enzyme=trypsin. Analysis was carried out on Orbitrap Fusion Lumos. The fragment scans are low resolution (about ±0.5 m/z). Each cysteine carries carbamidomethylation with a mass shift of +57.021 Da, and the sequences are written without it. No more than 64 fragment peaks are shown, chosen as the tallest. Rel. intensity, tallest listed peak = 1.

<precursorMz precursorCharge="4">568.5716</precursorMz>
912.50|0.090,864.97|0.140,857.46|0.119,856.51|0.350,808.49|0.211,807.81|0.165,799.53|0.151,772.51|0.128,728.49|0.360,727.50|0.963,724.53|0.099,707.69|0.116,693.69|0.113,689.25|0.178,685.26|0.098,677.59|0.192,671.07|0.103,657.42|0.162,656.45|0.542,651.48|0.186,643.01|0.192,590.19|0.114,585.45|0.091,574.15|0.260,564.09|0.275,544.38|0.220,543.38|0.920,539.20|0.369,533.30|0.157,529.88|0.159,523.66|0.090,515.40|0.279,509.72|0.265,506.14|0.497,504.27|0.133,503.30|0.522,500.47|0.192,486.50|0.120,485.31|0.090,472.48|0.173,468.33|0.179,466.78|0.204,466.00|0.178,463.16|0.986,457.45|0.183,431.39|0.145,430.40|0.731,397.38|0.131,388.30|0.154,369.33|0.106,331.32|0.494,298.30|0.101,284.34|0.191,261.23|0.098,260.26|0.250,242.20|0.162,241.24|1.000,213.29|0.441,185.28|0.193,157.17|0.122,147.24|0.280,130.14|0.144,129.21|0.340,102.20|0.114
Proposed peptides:
1) AEKDAALQAAVAM(diox)LKAGGIVAIK [70%]
Identified fragments: y5 543.38; y4 430.40; y3 331.32; b16+++ 539.20; y9 856.51; y1-H2O 129.21; y1 147.24; b5 515.40; y2 260.26; y5 isotope 544.38; y4 isotope 431.39; b18++ 864.97; b15++ 772.51; y9 isotope 857.46; b10++ or y10++ 485.31